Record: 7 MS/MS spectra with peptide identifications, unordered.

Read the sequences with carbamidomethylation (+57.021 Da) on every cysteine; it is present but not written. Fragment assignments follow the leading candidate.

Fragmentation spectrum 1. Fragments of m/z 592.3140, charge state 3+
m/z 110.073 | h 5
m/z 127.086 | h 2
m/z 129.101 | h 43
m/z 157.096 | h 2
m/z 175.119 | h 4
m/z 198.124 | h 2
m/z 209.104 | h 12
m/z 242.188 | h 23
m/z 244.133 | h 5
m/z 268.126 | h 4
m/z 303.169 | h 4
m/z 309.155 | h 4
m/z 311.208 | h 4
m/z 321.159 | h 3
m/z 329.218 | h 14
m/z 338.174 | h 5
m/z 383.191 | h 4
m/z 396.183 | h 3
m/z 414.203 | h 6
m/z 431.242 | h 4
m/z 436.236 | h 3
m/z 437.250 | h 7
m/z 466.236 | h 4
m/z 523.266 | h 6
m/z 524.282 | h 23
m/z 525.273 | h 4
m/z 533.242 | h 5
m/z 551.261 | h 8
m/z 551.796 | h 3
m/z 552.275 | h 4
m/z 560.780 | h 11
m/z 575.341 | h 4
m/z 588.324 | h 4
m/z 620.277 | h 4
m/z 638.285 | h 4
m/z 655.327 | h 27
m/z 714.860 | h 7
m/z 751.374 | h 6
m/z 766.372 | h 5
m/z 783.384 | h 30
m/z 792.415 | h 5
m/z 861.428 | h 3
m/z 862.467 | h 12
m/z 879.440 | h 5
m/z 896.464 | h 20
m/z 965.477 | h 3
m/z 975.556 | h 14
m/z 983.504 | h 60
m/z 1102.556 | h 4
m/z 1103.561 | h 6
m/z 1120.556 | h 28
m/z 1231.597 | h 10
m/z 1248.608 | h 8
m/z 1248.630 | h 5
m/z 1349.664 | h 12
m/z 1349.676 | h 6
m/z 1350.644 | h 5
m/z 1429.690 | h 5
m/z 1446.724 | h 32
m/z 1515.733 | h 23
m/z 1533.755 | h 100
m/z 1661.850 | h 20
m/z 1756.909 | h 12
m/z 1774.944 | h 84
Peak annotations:
m/z 1533.755: y13
m/z 983.504: y8
m/z 1446.724: y12
m/z 783.384: y6
m/z 1120.556: y9
m/z 655.327: y5
m/z 524.282: y4
m/z 242.188: b2
m/z 1515.733: y13-H2O
m/z 896.464: y7
m/z 1661.850: y14
m/z 329.218: b3
m/z 1349.664: y11
m/z 560.780: y9(2+)
m/z 1231.597: y10-NH3
m/z 551.261: PTQHS internal
m/z 1248.608: y10
m/z 437.250: y3
m/z 714.860: y12-H2O(2+)
m/z 879.440: y7-NH3
m/z 1429.690: y12-NH3
m/z 110.073: Imm-H
m/z 552.275: y9-NH3(2+)
m/z 175.119: y1
m/z 311.208: b3-H2O
m/z 383.191: y6-H2O(2+)
m/z 1102.556: y9-H2O
m/z 638.285: y5-NH3
m/z 321.159: y2-NH3
m/z 551.796: b10-H2O(2+)
m/z 965.477: y8-H2O
Top hit: LKSPTQHSLQMSVYR, probability 99%
Calculated mass: 1773.9196 Da
Bond coverage: 13 of 14
Observed mass: 1773.920 Da

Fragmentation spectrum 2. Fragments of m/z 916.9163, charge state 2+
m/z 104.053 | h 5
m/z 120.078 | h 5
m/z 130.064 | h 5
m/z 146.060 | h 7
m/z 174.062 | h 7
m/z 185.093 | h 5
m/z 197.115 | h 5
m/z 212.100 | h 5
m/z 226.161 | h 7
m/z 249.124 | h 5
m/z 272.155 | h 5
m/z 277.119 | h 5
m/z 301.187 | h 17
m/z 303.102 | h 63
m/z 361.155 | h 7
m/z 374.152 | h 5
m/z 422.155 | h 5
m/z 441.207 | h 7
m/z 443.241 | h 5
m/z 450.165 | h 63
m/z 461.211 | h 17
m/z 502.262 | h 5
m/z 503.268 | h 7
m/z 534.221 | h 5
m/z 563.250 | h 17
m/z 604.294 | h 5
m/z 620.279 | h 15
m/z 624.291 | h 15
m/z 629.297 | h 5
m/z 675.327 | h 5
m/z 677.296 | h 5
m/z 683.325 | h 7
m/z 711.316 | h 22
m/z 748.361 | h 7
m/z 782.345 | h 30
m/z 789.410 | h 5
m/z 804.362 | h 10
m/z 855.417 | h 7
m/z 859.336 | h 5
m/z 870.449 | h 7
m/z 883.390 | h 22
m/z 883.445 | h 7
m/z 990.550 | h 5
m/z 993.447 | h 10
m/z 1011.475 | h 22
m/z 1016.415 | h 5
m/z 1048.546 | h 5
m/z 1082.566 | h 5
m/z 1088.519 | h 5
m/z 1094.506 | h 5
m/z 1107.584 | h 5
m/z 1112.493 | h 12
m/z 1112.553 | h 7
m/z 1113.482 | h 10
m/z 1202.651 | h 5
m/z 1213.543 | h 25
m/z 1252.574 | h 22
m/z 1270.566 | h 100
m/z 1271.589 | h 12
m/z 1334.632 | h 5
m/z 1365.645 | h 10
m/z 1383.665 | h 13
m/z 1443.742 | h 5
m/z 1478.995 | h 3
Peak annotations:
m/z 1270.566: y12
m/z 303.102: b2
m/z 450.165: b3
m/z 782.345: y7
m/z 1213.543: y11
m/z 711.316: y6
m/z 883.390: y8
m/z 1011.475: y9
m/z 1252.574: y12-H2O
m/z 301.187: y3
m/z 563.250: b4
m/z 461.211: y4
m/z 620.279: b5
m/z 624.291: y5
m/z 1383.665: y13
m/z 1112.493: y10
m/z 804.362: b7-H2O
m/z 993.447: y9-H2O
m/z 1365.645: y13-H2O
m/z 146.060: a1
m/z 683.325: y13-H2O(2+)
m/z 104.053: Imm-M
m/z 120.078: Imm-F
m/z 249.124: EF-CO internal
m/z 277.119: EF internal
m/z 1094.506: y10-H2O
Top hit: [Acetyl]-MEFLGTTQTASYCGPK, probability 99%
Calculated mass: 1831.8121 Da
Bond coverage: 12 of 15
Observed mass: 1831.818 Da

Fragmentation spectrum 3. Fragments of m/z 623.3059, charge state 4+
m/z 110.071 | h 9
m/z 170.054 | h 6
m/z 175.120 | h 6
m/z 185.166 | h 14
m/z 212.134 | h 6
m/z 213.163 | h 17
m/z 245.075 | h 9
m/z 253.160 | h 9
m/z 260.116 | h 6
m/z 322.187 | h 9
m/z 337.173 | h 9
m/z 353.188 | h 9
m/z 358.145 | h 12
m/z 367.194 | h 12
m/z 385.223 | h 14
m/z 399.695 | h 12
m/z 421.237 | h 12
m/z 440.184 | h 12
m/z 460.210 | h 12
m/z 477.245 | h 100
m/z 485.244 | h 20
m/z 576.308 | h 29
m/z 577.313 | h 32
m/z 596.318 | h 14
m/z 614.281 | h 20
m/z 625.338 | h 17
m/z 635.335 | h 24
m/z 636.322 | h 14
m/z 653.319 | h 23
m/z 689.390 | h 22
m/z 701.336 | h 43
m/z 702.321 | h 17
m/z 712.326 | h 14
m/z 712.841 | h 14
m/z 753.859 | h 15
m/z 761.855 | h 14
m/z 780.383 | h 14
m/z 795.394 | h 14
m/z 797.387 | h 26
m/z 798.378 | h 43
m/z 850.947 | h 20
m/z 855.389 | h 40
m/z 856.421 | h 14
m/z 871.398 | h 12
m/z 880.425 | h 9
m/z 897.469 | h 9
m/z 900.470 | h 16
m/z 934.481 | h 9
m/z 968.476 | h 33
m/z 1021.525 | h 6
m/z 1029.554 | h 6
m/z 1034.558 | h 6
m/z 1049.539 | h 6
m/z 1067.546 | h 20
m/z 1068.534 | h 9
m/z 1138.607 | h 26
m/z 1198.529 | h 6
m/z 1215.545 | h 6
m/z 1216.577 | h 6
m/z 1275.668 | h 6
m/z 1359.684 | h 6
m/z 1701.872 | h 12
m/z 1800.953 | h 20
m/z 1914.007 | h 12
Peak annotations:
m/z 701.336: y5
m/z 798.378: y6
m/z 855.389: y7
m/z 968.476: y8
m/z 1138.607: y10
m/z 797.387: y14(2+)
m/z 635.335: b6-H2O
m/z 485.244: y3
m/z 1067.546: y9
m/z 753.859: y13(2+)
m/z 780.383: y6-H2O
m/z 385.223: b3
m/z 636.322: b6-NH3
m/z 712.326: b13(2+)
m/z 761.855: b14(2+)
m/z 596.318: b5
m/z 399.695: y6(2+)
m/z 440.184: EYF internal
m/z 110.071: Imm-H
m/z 322.187: y2
m/z 880.425: b8-NH3
m/z 897.469: b8
m/z 1275.668: y11
m/z 1215.545: b11
m/z 175.120: y1
m/z 1049.539: y9-H2O
m/z 1198.529: b11-NH3
Top hit: LRDPNGPFSACHAVLGPSEYFR, probability 99%
Calculated mass: 2489.1910 Da
Bond coverage: 14 of 21
Observed mass: 2489.194 Da

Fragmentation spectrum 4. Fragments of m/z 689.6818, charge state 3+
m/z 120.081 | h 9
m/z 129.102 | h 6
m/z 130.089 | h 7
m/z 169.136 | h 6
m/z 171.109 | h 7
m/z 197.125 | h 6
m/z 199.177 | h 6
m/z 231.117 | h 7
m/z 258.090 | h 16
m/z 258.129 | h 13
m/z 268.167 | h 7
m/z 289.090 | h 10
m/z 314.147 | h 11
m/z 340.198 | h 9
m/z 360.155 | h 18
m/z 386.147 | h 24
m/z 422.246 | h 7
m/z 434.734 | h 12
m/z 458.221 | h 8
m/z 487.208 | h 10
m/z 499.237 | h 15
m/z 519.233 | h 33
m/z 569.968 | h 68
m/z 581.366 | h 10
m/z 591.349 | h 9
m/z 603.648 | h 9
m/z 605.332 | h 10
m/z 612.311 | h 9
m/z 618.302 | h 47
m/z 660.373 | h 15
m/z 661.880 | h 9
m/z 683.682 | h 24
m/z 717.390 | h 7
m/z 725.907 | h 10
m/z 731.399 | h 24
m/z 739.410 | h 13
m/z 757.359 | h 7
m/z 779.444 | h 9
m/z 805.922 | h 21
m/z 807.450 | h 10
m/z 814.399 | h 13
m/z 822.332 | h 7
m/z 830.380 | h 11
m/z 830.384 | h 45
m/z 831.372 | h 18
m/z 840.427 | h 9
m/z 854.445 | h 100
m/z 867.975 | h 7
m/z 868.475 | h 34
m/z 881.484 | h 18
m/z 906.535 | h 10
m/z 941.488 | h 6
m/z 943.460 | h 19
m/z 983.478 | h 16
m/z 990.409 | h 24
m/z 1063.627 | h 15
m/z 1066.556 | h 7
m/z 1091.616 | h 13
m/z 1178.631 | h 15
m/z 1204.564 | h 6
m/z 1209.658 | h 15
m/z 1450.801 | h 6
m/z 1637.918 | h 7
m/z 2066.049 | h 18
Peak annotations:
m/z 854.445: y15(2+)
m/z 569.968: y15(3+)
m/z 868.475: y8
m/z 386.147: PCQ internal
m/z 683.682: prec-H2O(3+)
m/z 731.399: y7
m/z 805.922: y14(2+)
m/z 360.155: b3
m/z 831.372: b15-NH3(2+)
m/z 983.478: y9
m/z 660.373: y6
m/z 1209.658: y11
m/z 434.734: y8(2+)
m/z 605.332: y11(2+)
m/z 725.907: y13(2+)
m/z 120.081: Imm-F
m/z 340.198: PNK internal
m/z 603.648: y16(3+)
m/z 661.880: y12(2+)
m/z 717.390: y13-NH3(2+)
m/z 231.117: a2
m/z 1066.556: b9-H2O
m/z 1450.801: y13
m/z 129.102: y1-H2O
Top hit: [Gln->pyro-Glu]-QFTPCQLLIDHASSPNKK, probability 99%
Calculated mass: 2066.0255 Da
Bond coverage: 10 of 17
Observed mass: 2066.024 Da

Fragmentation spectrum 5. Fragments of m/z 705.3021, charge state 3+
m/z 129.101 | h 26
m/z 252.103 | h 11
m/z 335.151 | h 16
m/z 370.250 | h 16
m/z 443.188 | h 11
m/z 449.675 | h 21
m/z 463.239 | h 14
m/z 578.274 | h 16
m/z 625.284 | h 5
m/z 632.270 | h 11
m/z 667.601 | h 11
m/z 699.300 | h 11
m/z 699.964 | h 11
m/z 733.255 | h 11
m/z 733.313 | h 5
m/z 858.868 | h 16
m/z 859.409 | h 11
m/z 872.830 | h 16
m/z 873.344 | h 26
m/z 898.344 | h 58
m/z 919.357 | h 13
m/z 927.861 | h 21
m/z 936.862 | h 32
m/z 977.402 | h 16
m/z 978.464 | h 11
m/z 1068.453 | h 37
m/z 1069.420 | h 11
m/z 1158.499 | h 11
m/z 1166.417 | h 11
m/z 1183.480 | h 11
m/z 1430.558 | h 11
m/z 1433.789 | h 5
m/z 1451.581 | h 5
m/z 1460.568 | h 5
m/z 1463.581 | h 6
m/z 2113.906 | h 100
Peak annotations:
m/z 2113.906: prec
m/z 898.344: y6
m/z 1068.453: y8
m/z 936.862: y15(2+)
m/z 449.675: y6(2+)
m/z 927.861: y15-H2O(2+)
m/z 335.151: y2
m/z 370.250: b3
m/z 578.274: y4
m/z 872.830: y14(2+)
m/z 463.239: y3
m/z 699.300: prec-H2O(3+)
m/z 1166.417: y9-NH3
m/z 1183.480: y9
m/z 1430.558: y11
Top hit: LKQNAECSDGLCCDKCR, probability 99%
Calculated mass: 2112.8809 Da
Bond coverage: 9 of 16
Observed mass: 2112.884 Da

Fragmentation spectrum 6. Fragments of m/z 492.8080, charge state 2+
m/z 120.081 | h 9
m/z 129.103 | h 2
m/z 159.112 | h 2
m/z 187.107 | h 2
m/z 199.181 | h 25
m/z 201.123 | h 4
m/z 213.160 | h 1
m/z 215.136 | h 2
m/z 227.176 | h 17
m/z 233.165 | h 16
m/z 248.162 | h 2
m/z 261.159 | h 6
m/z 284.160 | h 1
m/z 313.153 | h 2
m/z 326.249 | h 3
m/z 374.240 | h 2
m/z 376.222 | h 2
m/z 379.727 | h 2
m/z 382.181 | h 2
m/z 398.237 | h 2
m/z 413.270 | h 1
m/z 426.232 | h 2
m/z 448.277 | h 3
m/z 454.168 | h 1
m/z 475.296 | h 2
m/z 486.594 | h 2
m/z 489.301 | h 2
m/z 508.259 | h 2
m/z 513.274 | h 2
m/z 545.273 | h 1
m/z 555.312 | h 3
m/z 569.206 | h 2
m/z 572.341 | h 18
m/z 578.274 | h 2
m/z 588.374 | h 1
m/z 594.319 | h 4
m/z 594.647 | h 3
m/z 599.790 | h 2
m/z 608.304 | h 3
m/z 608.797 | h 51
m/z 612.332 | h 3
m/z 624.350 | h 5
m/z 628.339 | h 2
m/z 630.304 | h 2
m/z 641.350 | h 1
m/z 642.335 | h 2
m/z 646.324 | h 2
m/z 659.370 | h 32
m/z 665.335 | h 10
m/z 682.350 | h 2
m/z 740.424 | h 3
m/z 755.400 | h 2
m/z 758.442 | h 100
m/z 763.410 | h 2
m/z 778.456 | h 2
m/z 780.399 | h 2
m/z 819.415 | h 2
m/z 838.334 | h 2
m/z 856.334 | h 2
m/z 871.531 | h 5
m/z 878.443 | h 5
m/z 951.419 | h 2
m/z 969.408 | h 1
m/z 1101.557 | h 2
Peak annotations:
m/z 758.442: y7
m/z 659.370: y6
m/z 199.181: a2
m/z 572.341: y5
m/z 227.176: b2
m/z 871.531: y8
m/z 326.249: b3
m/z 740.424: y7-H2O
m/z 555.312: y5-NH3
m/z 426.232: PTNL internal
m/z 129.103: y1-H2O
m/z 374.240: y3
m/z 313.153: PTN internal
m/z 475.296: y4
m/z 159.112: VS-CO internal
m/z 379.727: y7(2+)
m/z 187.107: VS internal
m/z 642.335: y6-NH3
m/z 413.270: b4
m/z 641.350: y6-H2O
m/z 213.160: IV internal
m/z 284.160: VSP internal
Top hit: LIVSPTNLK, probability 99%
Calculated mass: 983.6015 Da
Bond coverage: 6 of 8
Observed mass: 983.601 Da

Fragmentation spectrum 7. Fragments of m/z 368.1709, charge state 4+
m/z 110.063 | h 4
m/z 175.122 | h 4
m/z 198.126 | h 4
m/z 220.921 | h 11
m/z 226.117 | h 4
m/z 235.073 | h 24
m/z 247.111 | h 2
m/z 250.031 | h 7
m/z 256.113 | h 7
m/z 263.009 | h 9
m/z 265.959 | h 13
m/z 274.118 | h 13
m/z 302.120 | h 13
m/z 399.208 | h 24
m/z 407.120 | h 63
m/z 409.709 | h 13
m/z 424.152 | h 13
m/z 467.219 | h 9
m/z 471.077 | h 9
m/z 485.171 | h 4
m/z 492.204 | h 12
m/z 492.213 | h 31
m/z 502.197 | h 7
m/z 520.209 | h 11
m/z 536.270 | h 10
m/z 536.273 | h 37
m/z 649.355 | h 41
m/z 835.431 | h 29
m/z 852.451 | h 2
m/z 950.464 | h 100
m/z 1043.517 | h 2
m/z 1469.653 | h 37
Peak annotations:
m/z 950.464: y7
m/z 407.120: b4
m/z 649.355: y5
m/z 1469.653: prec
m/z 492.213: a5
m/z 835.431: y6
m/z 399.208: y3
m/z 235.073: b2
m/z 409.709: y6-NH3(2+)
m/z 520.209: b5
m/z 536.270: y4
m/z 467.219: y7-NH3(2+)
m/z 502.197: b5-H2O
m/z 175.122: y1
Top hit: M[Oxidation]SDGIDWLHSHR, probability 99%
Calculated mass: 1468.6517 Da
Bond coverage: 8 of 11
Observed mass: 1468.654 Da

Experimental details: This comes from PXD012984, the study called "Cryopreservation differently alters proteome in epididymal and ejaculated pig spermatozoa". Sample origin: Sus scrofa domesticus. Sperm pellets extracted in urea/thiourea/CHAPS buffer, cleaned by 1D SDS-PAGE, in-gel trypsin digestion; nanoLC C18 180 min gradient on TripleTOF 5600, data-dependent acquisition for the spectral library and SWATH for quantification. The sample: material: spermatozoa. Enzymatic digestion was performed using trypsin. Run on TripleTOF 5600.